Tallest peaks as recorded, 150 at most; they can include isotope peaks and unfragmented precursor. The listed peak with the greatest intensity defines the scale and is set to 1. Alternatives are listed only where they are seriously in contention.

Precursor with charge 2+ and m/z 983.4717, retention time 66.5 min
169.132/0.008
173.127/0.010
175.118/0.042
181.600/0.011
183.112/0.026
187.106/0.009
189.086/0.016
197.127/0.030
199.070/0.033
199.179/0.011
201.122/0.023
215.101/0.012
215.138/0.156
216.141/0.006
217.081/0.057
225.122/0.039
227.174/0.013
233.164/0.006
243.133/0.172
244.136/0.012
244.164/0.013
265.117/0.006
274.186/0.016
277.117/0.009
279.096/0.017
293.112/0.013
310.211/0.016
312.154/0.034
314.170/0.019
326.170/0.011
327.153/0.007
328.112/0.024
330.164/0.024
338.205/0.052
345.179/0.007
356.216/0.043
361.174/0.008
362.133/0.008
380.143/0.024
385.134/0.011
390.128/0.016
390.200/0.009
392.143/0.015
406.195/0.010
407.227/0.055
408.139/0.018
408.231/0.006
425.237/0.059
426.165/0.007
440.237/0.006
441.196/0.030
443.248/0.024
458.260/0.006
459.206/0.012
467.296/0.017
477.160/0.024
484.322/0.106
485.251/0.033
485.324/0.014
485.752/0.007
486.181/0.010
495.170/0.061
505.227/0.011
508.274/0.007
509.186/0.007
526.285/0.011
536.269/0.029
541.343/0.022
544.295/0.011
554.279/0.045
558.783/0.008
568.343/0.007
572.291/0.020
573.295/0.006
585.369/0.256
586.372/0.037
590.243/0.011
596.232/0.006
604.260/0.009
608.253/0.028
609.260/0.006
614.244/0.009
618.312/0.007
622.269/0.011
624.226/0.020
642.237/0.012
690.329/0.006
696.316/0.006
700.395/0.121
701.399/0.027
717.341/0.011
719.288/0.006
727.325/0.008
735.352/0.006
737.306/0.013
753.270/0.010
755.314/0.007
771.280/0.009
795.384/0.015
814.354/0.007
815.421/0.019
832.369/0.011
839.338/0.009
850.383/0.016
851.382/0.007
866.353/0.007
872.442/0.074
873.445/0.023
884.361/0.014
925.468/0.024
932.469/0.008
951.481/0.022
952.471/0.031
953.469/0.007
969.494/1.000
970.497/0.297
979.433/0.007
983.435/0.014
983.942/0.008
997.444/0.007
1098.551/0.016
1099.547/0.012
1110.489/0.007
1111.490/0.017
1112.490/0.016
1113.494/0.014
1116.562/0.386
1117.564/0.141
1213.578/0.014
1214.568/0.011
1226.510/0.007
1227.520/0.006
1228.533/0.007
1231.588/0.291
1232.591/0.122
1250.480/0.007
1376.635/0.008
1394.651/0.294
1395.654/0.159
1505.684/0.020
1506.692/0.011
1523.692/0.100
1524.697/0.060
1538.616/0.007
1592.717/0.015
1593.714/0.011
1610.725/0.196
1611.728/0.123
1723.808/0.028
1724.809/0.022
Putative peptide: ELLSQ[+0.9840]YDFPGDDTPIVR
P(correct): 0.99
Modified residues: deamidation on Q5
Molecular formula: C88H132N20O31
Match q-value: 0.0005
Order taken from the database: E1-L2, P14-I15
Identified fragments:
mz,ion
173.127,int LS-CO
175.118,y1
183.112,int LS-H2O
189.086,int SQ[+0.9840]-CO
199.070,int SQ[+0.9840]-H2O
199.179,int LL-CO
201.122,int LS
215.138,a2
216.141,a2 isotope
217.081,int SQ[+0.9840]
225.122,b2-H2O
227.174,int LL
243.133,b2
244.136,b2 isotope
265.117,int Q[+0.9840]Y-CO
274.186,y2
279.096,int YD
293.112,int Q[+0.9840]Y
310.211,int PIV
312.154,int LSQ[+0.9840]-H2O
330.164,int LSQ[+0.9840]
338.205,b3-H2O
356.216,b3
362.133,int SQ[+0.9840]Y-H2O
380.143,int SQ[+0.9840]Y
385.134,int PGDD
408.139,int Q[+0.9840]YD
425.237,b4-H2O
426.165,int YDF
443.248,b4
467.296,y4-NH3
484.322,y4
485.251,y9 2+
485.324,y4 isotope
485.752,y9 2+ isotope
486.181,int PGDDT
495.170,int SQ[+0.9840]YD
544.295,a5
554.279,b5-H2O
558.783,y10 2+
568.343,y5-NH3
572.291,b5
573.295,b5 isotope
585.369,y5
586.372,y5 isotope
700.395,y6
701.399,y6 isotope
717.341,b6-H2O
735.352,b6
815.421,y7
832.369,b7-H2O
850.383,b7
851.382,b7 isotope
872.442,y8
873.445,y8 isotope
951.481,y9-H2O
952.471,y9-NH3
953.469,y9-NH3 isotope
969.494,y9
970.497,y9 isotope
979.433,b8-H2O
997.444,b8
1098.551,y10-H2O
1099.547,y10-H2O isotope
1116.562,y10
1117.564,y10 isotope
1213.578,y11-H2O
1231.588,y11
1232.591,y11 isotope
1376.635,y12-H2O
1394.651,y12
1395.654,y12 isotope
1505.684,y13-H2O
1506.692,y13-H2O isotope
1523.692,y13
1524.697,y13 isotope
1592.717,y14-H2O
1593.714,y14-H2O isotope
1610.725,y14
1611.728,y14 isotope
1723.808,y15
1724.809,y15 isotope

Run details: Cleavage enzyme: trypsin. Acquired on Orbitrap Fusion Lumos with HCD.